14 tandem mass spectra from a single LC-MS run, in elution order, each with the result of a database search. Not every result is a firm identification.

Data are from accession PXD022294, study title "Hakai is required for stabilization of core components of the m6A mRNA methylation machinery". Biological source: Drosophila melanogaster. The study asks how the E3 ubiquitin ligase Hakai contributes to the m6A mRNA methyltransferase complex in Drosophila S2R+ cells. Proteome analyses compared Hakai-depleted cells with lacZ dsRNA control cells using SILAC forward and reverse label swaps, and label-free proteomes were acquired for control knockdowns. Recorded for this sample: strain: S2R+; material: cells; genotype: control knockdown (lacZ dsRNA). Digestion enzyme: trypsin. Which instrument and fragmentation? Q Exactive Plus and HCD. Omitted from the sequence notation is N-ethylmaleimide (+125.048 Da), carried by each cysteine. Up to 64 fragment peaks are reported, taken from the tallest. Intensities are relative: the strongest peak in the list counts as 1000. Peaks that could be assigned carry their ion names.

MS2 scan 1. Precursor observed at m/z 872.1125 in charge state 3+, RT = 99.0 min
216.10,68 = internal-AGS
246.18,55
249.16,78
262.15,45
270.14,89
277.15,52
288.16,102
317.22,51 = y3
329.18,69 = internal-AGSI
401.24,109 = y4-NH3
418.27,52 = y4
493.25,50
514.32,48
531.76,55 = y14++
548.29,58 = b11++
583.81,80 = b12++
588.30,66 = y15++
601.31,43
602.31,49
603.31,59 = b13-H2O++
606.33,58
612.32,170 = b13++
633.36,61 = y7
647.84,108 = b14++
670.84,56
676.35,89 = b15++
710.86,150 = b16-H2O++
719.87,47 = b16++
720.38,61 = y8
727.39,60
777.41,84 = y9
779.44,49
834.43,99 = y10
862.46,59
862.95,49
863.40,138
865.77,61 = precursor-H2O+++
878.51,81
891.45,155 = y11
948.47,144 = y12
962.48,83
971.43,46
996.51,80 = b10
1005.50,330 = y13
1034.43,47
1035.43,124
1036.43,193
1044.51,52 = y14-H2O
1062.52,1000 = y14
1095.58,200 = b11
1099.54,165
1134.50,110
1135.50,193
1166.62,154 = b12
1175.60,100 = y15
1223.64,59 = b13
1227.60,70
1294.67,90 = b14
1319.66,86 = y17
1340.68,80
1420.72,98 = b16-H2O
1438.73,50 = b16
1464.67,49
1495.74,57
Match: LAQLTHTSSGVAGAGSIGGGGGGSGSATGIK with an M+1 precursor
Certainty: very strong, 99%
Monoisotopic mass: 2612.3154 Da | Explained intensity: 64% | Measured neutral mass: 2613.316 Da (M+1 peak) | Stretches of unproven order: L1-G10, G25-A27, G29-K31

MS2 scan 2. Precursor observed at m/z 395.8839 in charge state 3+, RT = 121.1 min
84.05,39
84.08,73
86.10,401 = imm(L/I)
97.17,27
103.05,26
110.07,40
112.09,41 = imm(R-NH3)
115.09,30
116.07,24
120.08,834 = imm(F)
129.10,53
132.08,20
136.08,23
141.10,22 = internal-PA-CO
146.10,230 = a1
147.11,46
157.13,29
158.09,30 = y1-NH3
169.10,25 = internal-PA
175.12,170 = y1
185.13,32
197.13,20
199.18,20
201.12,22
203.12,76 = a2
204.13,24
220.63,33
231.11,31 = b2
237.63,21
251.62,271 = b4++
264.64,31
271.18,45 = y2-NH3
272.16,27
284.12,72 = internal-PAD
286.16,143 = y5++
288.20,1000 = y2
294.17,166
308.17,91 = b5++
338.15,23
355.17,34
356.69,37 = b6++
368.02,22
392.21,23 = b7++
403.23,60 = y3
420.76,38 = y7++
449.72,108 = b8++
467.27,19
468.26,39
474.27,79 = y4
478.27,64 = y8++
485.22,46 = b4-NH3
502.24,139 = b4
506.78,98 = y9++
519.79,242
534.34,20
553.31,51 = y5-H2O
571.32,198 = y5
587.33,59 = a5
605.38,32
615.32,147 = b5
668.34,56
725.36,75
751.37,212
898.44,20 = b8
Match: [+26.0157]-FGDRIPADIR
Certainty: strong, 85%
Monoisotopic mass: 1184.6302 Da | Precursor mass error: -0.3 ppm | Explained intensity: 74% | Measured neutral mass: 1184.630 Da | Stretches of unproven order: none

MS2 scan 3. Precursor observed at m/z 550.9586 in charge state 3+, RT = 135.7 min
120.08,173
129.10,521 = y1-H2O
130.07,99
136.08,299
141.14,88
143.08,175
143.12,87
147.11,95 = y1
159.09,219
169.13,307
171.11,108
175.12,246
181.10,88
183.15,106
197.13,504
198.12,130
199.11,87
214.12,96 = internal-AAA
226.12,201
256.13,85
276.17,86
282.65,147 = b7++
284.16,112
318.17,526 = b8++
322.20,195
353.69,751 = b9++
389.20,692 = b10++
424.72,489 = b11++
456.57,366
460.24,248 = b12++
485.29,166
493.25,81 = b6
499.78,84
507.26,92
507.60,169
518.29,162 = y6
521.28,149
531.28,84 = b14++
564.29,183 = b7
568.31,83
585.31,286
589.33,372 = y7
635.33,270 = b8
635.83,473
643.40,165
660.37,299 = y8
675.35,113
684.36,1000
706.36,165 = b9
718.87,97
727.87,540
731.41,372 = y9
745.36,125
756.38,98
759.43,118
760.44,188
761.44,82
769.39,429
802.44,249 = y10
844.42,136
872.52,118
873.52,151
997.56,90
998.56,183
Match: HAAAAAAAAAAAAAAAAASAK with an M+1 precursor
Certainty: strong, 90%
Monoisotopic mass: 1648.8645 Da | Explained intensity: 39% | Measured neutral mass: 1649.854 Da (M+1 peak) | Stretches of unproven order: H1-A6, A16-A20

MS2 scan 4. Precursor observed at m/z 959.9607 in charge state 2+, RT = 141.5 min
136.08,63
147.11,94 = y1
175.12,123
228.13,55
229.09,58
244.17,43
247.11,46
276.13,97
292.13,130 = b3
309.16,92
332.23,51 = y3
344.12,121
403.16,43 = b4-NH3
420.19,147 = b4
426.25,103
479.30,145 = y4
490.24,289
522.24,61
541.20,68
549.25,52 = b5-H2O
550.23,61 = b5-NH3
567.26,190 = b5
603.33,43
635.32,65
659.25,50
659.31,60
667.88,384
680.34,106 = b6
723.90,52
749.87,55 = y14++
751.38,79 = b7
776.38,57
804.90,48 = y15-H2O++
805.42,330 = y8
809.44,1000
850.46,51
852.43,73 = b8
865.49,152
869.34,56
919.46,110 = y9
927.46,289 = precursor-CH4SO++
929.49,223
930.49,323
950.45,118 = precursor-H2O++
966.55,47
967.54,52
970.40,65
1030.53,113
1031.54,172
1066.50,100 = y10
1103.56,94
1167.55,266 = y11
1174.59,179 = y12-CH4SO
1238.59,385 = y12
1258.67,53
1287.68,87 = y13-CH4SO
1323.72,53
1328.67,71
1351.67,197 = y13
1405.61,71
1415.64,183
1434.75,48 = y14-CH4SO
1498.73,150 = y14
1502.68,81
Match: SGFQFLATM[+15.9949]NPGGDFGKK with an M+1 precursor
Certainty: very strong, 99%
Monoisotopic mass: 1916.9091 Da | Explained intensity: 42% | Measured neutral mass: 1917.907 Da (M+1 peak) | Stretches of unproven order: S1-F3, P11-D14, G16-K17

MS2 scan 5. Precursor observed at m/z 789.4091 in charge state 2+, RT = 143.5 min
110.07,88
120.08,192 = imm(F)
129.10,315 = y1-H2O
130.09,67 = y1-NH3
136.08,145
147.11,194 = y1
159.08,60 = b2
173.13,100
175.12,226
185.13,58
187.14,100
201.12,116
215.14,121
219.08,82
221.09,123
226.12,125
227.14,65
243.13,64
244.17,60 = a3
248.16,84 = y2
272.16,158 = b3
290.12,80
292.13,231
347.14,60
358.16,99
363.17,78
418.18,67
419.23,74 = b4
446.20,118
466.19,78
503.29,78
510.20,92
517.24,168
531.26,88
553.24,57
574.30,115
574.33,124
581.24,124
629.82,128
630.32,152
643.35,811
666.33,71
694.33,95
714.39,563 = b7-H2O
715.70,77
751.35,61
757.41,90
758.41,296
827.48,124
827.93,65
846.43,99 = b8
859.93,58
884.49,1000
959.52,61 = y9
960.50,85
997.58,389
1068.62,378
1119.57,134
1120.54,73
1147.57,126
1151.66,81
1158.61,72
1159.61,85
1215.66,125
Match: SALFAQ[+0.9840]INQGADITK
Certainty: moderate, 75%
Close rivals: SALFAQINQGADITK with an M+1 precursor (very weak, 10%); SALFAQIN[+0.9840]QGADITK (very weak, 5%)
Measured neutral mass: 1576.804 Da

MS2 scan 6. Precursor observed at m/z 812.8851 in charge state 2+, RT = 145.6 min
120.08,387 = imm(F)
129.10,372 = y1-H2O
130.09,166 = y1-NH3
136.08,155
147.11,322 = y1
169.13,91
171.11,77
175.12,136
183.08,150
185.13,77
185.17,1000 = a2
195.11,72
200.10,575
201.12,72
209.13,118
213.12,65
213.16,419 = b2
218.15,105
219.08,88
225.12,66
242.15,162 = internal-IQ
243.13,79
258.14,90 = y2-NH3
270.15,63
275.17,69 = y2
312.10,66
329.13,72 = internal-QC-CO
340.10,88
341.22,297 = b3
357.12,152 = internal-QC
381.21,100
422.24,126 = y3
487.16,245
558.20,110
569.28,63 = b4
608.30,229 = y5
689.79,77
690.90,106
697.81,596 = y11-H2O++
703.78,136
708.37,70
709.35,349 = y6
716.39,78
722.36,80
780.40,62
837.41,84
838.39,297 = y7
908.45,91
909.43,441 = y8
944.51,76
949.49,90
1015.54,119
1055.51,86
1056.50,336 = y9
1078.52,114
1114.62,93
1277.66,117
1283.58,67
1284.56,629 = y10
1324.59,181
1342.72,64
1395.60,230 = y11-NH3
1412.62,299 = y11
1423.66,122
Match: VIQCFAETGQ[+0.9840]FQK
Certainty: very strong, 98%
Monoisotopic mass: 1623.7603 Da | Precursor mass error: -2.9 ppm | Explained intensity: 61% | Measured neutral mass: 1623.756 Da | Stretches of unproven order: V1-I2, G9-Q10

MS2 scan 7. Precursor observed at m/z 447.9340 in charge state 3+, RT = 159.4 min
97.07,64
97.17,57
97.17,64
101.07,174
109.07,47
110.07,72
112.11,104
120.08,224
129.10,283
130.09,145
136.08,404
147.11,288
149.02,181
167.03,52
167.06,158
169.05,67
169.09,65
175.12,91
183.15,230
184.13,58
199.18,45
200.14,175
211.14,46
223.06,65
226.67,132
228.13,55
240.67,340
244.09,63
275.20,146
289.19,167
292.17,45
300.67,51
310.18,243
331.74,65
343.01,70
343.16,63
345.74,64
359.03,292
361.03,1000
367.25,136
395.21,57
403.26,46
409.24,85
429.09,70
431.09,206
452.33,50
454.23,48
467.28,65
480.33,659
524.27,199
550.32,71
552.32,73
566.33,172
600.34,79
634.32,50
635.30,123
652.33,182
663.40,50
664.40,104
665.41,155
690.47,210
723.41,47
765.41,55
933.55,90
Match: unassigned
Measured neutral mass: 1340.780 Da

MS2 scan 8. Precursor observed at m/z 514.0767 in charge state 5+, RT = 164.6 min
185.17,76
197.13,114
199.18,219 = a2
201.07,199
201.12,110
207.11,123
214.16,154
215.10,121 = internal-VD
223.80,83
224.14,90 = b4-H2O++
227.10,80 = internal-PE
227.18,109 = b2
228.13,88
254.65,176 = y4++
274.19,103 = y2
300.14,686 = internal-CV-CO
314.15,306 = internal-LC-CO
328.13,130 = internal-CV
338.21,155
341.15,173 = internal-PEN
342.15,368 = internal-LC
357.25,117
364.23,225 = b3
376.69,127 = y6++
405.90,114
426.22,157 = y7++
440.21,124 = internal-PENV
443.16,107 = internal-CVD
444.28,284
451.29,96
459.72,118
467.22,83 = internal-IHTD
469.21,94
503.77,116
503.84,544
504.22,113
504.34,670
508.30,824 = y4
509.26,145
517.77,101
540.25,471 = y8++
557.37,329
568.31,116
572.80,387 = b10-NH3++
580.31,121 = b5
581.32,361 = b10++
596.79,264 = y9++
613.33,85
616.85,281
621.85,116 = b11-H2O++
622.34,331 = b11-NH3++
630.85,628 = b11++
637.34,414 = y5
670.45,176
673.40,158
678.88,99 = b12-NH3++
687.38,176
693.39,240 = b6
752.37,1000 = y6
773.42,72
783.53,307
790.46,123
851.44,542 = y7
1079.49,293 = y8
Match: IIHTDIKPENVLLCVDEPHVR with an M+1 precursor
Certainty: very strong, 99%
Monoisotopic mass: 2564.3421 Da | Explained intensity: 64% | Measured neutral mass: 2565.347 Da (M+1 peak) | Stretches of unproven order: T4-D5, K7-N10, P18-H19, V20-R21

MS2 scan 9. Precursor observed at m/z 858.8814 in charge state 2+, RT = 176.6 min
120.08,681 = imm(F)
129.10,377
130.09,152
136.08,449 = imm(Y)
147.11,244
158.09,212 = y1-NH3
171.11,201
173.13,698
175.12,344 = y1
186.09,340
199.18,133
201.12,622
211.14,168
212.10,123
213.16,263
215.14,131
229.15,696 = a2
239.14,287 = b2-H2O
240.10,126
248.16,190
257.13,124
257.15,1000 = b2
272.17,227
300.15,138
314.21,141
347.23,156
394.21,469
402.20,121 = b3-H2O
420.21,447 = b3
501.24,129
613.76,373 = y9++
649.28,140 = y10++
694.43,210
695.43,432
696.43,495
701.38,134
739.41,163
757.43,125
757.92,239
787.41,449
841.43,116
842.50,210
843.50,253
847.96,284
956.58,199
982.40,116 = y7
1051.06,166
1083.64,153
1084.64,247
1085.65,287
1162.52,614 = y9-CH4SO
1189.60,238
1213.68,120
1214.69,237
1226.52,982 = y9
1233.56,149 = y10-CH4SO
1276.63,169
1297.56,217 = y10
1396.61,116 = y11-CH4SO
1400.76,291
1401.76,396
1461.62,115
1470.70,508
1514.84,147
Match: [+42.0106]-TLYAPFECTTTM[+15.9949]R
Certainty: very weak, 30%
Measured neutral mass: 1715.748 Da

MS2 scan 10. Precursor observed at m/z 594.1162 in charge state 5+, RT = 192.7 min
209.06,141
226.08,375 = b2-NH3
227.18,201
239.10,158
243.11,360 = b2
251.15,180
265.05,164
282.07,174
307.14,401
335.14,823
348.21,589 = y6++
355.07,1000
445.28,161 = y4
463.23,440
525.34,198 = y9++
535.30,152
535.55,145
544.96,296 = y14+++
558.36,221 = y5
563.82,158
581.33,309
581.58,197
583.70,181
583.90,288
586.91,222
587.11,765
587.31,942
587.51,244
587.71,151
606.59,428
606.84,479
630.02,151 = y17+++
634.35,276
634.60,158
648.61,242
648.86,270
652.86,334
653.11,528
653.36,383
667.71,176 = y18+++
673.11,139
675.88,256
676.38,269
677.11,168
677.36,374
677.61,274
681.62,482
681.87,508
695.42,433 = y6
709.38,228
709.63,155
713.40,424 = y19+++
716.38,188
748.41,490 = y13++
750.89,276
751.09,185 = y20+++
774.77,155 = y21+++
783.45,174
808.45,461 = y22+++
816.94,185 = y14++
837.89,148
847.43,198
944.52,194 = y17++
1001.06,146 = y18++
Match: NQDGQTALHLAALHSDEDILKHLLNAK with an M+1 precursor
Certainty: very strong, 99%
Monoisotopic mass: 2964.5417 Da | Explained intensity: 27% | Measured neutral mass: 2965.545 Da (M+1 peak) | Stretches of unproven order: N1-Q2, D3-Q5, A11-L13, S15-D18, I19-K21, L24-K27

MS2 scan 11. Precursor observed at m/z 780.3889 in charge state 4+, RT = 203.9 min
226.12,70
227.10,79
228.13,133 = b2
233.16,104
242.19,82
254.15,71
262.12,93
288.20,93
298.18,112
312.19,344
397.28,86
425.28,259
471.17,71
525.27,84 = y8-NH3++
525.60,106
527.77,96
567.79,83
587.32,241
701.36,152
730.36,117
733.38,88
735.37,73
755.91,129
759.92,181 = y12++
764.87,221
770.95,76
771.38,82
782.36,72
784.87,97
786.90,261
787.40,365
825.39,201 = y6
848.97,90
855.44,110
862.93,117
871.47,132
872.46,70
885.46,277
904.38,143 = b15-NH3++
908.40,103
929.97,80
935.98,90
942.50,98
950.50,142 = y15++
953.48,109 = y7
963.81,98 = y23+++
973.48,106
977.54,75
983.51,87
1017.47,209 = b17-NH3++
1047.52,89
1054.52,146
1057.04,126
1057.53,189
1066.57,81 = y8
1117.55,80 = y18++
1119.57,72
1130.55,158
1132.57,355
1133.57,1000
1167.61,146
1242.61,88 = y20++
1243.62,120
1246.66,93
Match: VQEFEHINGYYSMPELILKPCEPVR with an M+2 precursor
Certainty: strong, 90%
Monoisotopic mass: 3115.5147 Da | Explained intensity: 17% | Measured neutral mass: 3117.526 Da (M+2 peak) | Stretches of unproven order: V1-Q2, E3-E5, H6-I7, N8-Y10, Y11-M13, P14-I17, P20-R25

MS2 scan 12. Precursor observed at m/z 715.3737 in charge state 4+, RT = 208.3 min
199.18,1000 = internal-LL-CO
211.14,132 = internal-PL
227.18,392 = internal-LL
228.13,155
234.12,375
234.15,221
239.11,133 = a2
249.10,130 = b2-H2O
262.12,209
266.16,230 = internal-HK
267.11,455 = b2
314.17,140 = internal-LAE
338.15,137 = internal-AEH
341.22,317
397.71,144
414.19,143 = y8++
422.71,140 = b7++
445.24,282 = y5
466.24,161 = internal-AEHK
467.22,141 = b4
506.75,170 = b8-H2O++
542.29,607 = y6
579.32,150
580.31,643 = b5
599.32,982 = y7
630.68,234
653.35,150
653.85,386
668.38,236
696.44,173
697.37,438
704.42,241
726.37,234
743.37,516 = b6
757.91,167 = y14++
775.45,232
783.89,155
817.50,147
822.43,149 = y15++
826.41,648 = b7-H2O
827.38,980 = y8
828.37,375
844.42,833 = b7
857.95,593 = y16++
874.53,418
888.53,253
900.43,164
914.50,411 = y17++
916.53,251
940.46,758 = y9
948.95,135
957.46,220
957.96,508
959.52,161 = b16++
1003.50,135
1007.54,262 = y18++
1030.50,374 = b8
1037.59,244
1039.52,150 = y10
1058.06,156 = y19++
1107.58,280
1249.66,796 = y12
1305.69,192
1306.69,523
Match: HESLLYTWLAEHKPLVLCGPPGSGK with an M+1 precursor
Certainty: very strong, 99%
Monoisotopic mass: 2856.4633 Da | Explained intensity: 62% | Measured neutral mass: 2857.466 Da (M+1 peak) | Stretches of unproven order: H1-E2, S3-L4, H12-K13, P14-L15, P21-K25

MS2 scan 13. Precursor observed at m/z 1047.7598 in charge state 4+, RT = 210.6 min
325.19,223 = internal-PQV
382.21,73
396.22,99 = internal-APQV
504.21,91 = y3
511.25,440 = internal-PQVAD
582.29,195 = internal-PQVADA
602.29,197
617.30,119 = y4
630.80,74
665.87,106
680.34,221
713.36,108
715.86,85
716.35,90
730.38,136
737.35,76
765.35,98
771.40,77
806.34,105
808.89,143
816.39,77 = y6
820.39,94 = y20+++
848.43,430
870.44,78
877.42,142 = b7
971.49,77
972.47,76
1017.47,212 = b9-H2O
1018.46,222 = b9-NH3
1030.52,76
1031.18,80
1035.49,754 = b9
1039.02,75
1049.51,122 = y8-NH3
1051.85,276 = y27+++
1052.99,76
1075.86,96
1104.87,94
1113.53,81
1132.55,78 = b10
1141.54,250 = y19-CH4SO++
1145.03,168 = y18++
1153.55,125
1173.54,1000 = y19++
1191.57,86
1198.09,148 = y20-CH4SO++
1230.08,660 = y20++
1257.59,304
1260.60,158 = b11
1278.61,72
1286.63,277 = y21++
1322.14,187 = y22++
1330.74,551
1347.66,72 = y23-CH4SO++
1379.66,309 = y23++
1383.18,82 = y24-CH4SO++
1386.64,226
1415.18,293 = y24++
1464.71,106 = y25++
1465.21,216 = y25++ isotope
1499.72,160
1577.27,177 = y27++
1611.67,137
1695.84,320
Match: LLEMNLM[+31.9898]SAPQVADAILGNAM[+15.9949]FTHYDRAHIAQLCEK
Certainty: very weak, 20%
Close rivals: LLEM[+31.9898]NLMSAPQVADAILGNAM[+15.9949]FTHYDRAHIAQLCEK (very weak, 15%)
Localization is not certain.
Measured neutral mass: 4187.010 Da

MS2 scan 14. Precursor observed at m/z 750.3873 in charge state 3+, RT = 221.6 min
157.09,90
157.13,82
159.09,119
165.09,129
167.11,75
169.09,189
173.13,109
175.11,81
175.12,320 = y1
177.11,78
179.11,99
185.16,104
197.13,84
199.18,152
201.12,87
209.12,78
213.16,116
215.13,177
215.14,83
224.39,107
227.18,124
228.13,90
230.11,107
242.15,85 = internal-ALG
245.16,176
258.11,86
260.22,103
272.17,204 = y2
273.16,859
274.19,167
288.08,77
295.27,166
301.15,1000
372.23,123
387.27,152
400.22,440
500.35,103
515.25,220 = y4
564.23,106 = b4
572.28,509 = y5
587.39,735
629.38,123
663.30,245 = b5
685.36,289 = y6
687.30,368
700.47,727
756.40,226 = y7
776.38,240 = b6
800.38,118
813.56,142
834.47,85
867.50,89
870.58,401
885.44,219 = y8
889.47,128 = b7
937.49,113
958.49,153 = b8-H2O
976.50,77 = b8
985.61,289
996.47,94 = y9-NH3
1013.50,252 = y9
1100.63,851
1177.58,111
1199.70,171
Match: [+42.0106]-QTYEVLLSFIQEALGDQPR
Certainty: moderate, 80%
Measured neutral mass: 2248.140 Da